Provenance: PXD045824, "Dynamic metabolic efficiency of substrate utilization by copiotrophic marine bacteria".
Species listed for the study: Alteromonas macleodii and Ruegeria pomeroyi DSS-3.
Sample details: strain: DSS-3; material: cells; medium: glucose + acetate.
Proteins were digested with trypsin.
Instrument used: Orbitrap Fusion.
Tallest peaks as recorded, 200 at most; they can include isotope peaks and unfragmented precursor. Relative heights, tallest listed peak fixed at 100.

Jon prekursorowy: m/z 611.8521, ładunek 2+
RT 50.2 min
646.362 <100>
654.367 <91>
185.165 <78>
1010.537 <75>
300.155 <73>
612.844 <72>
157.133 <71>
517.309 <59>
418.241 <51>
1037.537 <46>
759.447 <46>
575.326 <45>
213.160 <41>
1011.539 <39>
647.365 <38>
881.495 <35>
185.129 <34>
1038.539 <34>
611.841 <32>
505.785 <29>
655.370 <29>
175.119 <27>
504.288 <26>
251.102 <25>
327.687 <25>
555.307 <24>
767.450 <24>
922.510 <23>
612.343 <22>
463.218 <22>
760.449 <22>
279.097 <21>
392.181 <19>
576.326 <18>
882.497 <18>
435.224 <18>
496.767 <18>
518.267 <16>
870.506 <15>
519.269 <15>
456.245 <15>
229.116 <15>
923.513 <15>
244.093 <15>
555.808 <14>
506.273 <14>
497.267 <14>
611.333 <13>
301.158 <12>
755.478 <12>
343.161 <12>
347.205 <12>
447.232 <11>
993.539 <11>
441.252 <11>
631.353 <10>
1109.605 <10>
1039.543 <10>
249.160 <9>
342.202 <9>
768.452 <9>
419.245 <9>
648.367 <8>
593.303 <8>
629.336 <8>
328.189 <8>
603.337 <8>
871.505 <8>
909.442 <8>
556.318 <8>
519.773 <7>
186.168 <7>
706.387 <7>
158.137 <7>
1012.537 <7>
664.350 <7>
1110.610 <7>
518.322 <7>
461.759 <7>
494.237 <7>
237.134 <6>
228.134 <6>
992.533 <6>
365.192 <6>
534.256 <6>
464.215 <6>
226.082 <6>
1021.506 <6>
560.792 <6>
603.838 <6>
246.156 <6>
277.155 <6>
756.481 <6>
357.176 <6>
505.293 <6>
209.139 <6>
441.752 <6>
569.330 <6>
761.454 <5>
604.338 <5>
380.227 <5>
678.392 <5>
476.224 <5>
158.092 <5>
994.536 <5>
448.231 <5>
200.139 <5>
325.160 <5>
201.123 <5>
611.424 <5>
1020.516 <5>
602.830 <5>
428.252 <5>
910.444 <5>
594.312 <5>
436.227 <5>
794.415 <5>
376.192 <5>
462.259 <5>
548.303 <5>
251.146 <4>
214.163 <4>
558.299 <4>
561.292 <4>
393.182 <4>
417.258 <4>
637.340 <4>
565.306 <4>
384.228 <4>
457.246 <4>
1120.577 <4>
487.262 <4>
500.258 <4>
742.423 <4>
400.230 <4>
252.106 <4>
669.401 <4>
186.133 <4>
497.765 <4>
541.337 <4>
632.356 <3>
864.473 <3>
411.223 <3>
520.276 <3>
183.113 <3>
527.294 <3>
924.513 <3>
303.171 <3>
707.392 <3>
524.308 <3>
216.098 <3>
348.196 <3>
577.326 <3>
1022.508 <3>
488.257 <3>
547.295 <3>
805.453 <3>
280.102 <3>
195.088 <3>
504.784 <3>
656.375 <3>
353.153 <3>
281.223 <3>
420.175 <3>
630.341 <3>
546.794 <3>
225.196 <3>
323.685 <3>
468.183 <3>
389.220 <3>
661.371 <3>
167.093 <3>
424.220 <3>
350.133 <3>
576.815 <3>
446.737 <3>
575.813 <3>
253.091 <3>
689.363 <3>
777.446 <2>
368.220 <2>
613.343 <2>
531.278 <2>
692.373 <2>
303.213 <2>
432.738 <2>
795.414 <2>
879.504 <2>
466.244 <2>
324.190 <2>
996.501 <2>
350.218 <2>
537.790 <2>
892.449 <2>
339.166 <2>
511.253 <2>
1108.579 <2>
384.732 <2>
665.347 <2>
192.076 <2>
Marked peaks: y1 at 175.12, y2 at 246.16, y3 at 347.21, y4 at 418.24, y5 at 517.31, y6 at 654.37, y6^2 at 327.69, y7 at 767.45, y7^2 at 384.23, y8 at 881.50, y8^2 at 441.25, y9 at 1010.54, y10 at 1109.61, y10^2 at 555.31, b2 at 213.16, b3 at 342.20, b4 at 456.25, b5 at 569.33, b6 at 706.39, b7 at 805.45, y1-17 at 158.09, y4-18 at 400.23, y6-17 at 637.34, y8-17 at 864.47, y8-17^2 at 432.74, y9-18 at 992.53, y9-18^2 at 496.77, y10-17^2 at 546.79, b6-17 at 689.36, a2 at 185.17, a4 at 428.25, a5 at 541.34, a6 at 678.39, prec-17^2 at 603.34, NL-28 internal at 200.14, VE-28 internal at 201.12, HV-28 internal at 209.14, EN-28 internal at 216.10, EN-18 internal at 226.08, NL internal at 228.13, VE internal at 229.12, HV internal at 237.13, EN internal at 244.09, ENL-18 internal at 339.17, VEN internal at 343.16, LHV internal at 350.22, ENL internal at 357.18, NLH internal at 365.19, ENLH internal at 494.24, a2 13C at 186.17, b2 13C at 214.16, y6^2 13C at 328.19, y7^2 13C at 384.73, y4 13C at 419.25, y8^2 13C at 441.75, b4 13C at 457.25, y9-18^2 13C at 497.27, y9-18^2 13C2 at 497.77, y10-17^2 13C at 547.30, y10^2 13C at 555.81, prec-17^2 13C at 603.84, prec-17^2 13C2 at 604.34, y6 13C at 655.37, y6 13C2 at 656.38, b6 13C at 707.39, y7 13C at 768.45, y8 13C at 882.50, y9 13C at 1011.54, y9 13C2 at 1012.54, y10 13C at 1110.61
Plausible peptides:
* IVENLHVATAR [0.90]
Modified residues: none | Error: +5.5 ppm | Source protein: Citrate lyase, beta subunit (citE, Q5LXD8) | Residues: 260-270 | Species: Ruegeria pomeroyi | Neutral mass: 1221.690 Da | Residues whose order the peaks leave open: none
Likely co-fragmented peptide: AIDYLAASNRK, charge 2, m/z 611.33; its peaks: b2 at 185.13, b3 at 300.16, y2 at 303.21, y3 at 417.26, b4 at 463.22, y4 at 504.29, y5 at 575.33, y6 at 646.36, y7 at 759.45, y8 at 922.51, y9 at 1037.54